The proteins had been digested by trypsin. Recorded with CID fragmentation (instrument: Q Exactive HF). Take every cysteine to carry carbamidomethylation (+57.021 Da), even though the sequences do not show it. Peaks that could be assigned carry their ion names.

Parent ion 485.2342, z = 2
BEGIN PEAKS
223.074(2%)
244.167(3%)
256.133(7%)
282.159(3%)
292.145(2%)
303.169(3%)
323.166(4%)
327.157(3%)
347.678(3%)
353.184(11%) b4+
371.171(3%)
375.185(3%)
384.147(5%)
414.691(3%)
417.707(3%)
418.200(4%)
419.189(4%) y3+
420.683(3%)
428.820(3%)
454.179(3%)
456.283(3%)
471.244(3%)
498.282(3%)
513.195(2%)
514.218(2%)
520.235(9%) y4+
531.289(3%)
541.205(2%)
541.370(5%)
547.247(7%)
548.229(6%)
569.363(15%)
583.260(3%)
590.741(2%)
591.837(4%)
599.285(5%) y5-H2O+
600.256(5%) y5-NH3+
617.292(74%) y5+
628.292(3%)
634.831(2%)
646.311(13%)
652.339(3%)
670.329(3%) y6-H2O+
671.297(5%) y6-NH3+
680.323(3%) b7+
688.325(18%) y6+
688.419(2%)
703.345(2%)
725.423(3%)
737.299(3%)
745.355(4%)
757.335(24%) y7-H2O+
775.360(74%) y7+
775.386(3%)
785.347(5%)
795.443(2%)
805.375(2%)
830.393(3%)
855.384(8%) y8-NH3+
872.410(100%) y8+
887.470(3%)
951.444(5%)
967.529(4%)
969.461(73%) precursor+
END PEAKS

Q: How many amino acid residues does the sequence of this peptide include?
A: Its length is 9 residues.

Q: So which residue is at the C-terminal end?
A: Arginine, R.

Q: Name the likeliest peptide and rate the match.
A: {"PPSAPTEDR": "firm"}

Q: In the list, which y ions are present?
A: y3, y4, y5, y6, y7 and y8.

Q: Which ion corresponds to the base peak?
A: That's y8+ at m/z 872.410, in other words the last 8 residues (PSAPTEDR), charge 1+.

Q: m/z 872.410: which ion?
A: The m/z 872.410 peak is y8+, meaning the last 8 residues (PSAPTEDR), charge 1+.